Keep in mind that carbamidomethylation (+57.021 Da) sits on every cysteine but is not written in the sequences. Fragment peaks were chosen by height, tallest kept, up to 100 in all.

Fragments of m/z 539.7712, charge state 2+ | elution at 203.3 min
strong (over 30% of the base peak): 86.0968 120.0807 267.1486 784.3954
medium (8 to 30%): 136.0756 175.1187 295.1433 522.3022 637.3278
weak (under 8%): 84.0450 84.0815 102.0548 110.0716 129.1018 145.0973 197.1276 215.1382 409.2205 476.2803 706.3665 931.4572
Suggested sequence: FFFDLYAR, 0.99
Modifications: none
Molecular formula: C55H71N11O12
Theoretical neutral mass: 1077.5284 Da
Mass error: -0.5 ppm
From protein: oligopeptidase A (prlC, Q88RN3)
Location: 408-415
Precursor neutral mass: 1077.528 Da
Order not shown by the fragments: Y6-A7
Explained peaks: 120.0807 = immonium F; 86.0968 = immonium L/I; 267.1486 = a2; 784.3954 = y6; 136.0756 = immonium Y; 522.3022 = y4; 175.1187 = y1; 637.3278 = y5; 295.1433 = b2; 931.4572 = y7; 409.2205 = y3

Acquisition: The sample derives from Pseudomonas putida KT2440. Experimental condition: strain: PaW85 (KT2440 isogenic); material: whole cells; genotype: truA deletion; medium: M9 glucose + casamino acids; time: mid-log phase. Proteolysis: trypsin. Acquired on LTQ Orbitrap XL.